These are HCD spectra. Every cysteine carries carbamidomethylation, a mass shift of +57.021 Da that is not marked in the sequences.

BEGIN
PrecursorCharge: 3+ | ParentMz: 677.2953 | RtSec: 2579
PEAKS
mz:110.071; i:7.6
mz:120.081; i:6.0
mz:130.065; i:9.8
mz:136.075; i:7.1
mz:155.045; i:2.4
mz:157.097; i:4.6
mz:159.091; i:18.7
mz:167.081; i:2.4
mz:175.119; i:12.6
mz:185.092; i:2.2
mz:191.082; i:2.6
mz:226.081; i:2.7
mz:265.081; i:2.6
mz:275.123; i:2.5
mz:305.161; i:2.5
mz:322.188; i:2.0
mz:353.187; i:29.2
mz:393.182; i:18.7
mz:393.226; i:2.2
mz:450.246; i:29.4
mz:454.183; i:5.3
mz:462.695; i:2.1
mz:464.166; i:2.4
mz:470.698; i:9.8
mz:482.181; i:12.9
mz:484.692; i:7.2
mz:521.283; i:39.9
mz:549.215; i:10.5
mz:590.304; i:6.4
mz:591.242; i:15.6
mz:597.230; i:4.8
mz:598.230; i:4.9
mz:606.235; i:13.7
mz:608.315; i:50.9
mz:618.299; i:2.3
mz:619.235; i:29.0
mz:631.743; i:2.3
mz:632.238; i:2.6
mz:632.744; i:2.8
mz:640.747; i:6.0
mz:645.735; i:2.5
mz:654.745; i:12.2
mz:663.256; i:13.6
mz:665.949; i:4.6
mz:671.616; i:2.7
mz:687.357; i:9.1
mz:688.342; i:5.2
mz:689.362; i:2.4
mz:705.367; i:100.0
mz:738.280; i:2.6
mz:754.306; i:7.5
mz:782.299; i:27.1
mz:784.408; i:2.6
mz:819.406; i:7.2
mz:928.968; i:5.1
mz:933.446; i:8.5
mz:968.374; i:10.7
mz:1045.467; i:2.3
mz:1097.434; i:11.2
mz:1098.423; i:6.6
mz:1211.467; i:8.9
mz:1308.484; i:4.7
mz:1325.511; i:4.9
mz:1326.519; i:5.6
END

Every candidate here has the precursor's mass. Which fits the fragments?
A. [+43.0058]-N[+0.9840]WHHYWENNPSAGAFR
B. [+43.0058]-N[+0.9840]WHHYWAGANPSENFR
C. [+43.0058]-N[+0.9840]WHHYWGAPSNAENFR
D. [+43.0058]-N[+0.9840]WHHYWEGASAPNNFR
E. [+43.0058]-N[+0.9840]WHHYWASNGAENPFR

[+43.0058]-N[+0.9840]WHHYWENNPSAGAFR, choice A.

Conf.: 0.99
Peaks accounted for: 110.071 [imm. H]; 120.081 [imm. F]; 136.075 [imm. Y]; 157.097 [int PS-CO]; 159.091 [imm. W]; 167.081 [int PS-H2O]; 175.119 [y1+]; 185.092 [int PS]; 275.123 [int HH]; 305.161 [y2-NH3+]; 322.188 [y2+]; 353.187 [y7++]; 393.226 [y3+]; 450.246 [y4+]; 454.183 [a3+]; 464.166 [b3-H2O+]; 482.181 [b3+]; 484.692 [b6++]; 521.283 [y5+]; 549.215 [b7++]; 590.304 [y6-H2O+]; 591.242 [a4+]; 597.230 [b8-H2O++]; 606.235 [b8++]; 608.315 [y6+]; 619.235 [b4+]; 654.745 [b9-NH3++]; 663.256 [b9++]; 671.616 [parent-NH3+++]; 687.357 [y7-H2O+]; 688.342 [y7-NH3+]; 705.367 [y7+]; 754.306 [a5+]; 782.299 [b5+]; 819.406 [y8+]; 933.446 [y9+]; 968.374 [b6+]; 1045.467 [y10-NH3+]; 1097.434 [b7+]; 1211.467 [b8+]; 1308.484 [b9-NH3+]; 1325.511 [b9+]; 1326.519 [b9+ 13C]